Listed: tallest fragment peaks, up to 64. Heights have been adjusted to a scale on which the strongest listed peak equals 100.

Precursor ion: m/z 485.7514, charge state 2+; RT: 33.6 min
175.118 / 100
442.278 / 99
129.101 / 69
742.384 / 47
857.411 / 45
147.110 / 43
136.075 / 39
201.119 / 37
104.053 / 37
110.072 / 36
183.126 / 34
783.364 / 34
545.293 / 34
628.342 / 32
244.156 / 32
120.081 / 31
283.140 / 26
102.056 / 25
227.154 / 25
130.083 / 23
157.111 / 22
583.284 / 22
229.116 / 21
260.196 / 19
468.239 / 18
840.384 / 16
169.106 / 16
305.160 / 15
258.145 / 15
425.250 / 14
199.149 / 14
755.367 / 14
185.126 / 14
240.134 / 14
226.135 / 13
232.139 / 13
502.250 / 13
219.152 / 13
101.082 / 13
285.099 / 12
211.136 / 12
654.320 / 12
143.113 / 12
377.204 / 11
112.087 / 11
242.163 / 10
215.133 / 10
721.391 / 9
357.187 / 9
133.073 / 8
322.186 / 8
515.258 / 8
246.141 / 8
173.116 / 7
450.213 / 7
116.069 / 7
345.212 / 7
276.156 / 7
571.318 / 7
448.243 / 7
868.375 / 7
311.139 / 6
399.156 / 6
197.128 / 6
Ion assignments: y1 175.118, y4 442.278, y7 742.384, y8 857.411, y6 628.342, imm. E 102.056, b2 229.116, y8-NH3 840.384, y4-NH3 425.250, y2 232.139, imm. R-NH3 112.087, y5 571.318
What it could be:
1. LDNGEPLGR - almost certain, 99%
Mods: none
Chemical formula: C40H67N13O15
Calculated mass: 969.4880 Da
Mass error: +0.3 ppm
Intensity explained: 32%
Bond coverage: 7 of 8
Measured neutral mass: 969.488 Da

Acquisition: Material from Gallus gallus was analysed. Sample conditions: strain: specific-pathogen-free White Leghorn; material: spleen; time: 4 days post-infection. The protein sample was treated with trypsin for digestion. What were the spectra measured on? Q Exactive.